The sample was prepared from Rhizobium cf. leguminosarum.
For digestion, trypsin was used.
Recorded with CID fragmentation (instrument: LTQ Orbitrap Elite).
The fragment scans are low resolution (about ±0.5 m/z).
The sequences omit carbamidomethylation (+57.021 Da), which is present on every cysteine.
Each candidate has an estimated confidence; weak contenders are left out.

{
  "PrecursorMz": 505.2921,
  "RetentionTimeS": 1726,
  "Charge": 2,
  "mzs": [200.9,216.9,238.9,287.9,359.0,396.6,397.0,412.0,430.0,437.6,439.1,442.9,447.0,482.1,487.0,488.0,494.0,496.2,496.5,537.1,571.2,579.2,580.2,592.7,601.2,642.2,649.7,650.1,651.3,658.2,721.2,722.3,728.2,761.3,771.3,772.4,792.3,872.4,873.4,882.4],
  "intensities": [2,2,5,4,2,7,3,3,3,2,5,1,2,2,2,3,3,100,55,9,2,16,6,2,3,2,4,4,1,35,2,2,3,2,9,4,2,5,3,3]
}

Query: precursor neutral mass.
A neutral mass of 1008.570 Da follows from (m/z − 1.00728) × 2.

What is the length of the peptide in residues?
Residue count: 9.

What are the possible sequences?
HTEAGLIIR
Assignment confidence: 98%

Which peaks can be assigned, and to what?
y2 287.9 | y6 642.2 | y7 771.3 | y8 872.4 | b2 238.9 | b4 439.1 | precursor-H2O(2+) 496.5 | y7 iso1 772.4 | y8 iso1 873.4

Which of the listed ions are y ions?
y2, y6, y7 and y8.

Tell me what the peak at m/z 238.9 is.
The m/z 238.9 peak is b2, meaning the first 2 residues (HT), charge 1+.

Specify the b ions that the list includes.
b2 and b4.